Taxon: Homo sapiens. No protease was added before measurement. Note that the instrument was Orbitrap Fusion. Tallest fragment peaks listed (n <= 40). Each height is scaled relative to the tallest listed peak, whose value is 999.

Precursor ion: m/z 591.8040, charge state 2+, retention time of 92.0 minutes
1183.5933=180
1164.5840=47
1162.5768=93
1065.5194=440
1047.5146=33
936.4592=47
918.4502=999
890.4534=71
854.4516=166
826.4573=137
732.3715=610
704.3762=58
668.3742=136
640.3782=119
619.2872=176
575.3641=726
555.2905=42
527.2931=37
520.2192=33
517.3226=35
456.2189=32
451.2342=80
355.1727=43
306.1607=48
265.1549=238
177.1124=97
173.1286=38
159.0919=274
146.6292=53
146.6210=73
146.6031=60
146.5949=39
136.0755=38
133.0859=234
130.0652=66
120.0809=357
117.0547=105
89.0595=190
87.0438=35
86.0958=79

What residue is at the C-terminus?
It is valine (V).

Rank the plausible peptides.
RM[+15.9949]DTVIWFV [0.99]

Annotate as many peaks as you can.
265.1549,y2
451.2342,y3
520.2192,b4
619.2872,b5
732.3715,b6
918.4502,b7
1065.5194,b8
355.1727,b3-CH4SO
456.2189,b4-CH4SO
555.2905,b5-CH4SO
668.3742,b6-CH4SO
854.4516,b7-CH4SO
1047.5146,b8-H2O
704.3762,a6
890.4534,a7
86.0958,immonium L/I
120.0809,immonium F
159.0919,immonium W

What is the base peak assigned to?
The peak at m/z 918.4502 is b7: the first 7 residues (RMDTVIW), charge 1+.